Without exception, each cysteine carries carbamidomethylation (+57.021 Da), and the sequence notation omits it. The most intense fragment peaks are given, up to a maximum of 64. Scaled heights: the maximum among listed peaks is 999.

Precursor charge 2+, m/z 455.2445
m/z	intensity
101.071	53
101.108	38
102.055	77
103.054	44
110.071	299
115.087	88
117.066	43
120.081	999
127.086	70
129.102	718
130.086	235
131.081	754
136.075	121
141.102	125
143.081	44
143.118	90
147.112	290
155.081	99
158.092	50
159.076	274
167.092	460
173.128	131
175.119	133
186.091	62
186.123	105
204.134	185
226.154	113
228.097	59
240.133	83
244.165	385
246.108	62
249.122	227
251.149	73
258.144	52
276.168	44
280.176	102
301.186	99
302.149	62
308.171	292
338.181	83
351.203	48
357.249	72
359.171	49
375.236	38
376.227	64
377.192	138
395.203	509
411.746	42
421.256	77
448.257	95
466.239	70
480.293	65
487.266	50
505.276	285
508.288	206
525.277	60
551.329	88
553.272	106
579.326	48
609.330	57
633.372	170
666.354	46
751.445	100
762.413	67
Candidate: FEKGPFGK (prob. 99%)
Mods: none
Monoisotopic mass: 908.4756 Da
Backbone bonds with an ion: 7 of 7
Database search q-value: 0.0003
From protein: Integrin beta-2 (ITGB2, P05107)
Location: 634-641
Observed mass: 908.474 Da
Order not fixed by the main ion series: none
Peak labels:
101.108 K immonium
102.055 E immonium
120.081 F immonium
129.102 y1-H2O
130.086 y1-NH3
147.112 y1
186.123 y2-H2O
204.134 y2
249.122 a2
302.149 int(GPF)
351.203 y3
359.171 int(GPFG)
448.257 y4
505.276 y5
633.372 y6
762.413 y7

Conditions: The study covers Mycobacterium tuberculosis and Homo sapiens. Cleaved with trypsin. The mass spectrometer used was Q Exactive, with HCD as the fragmentation method.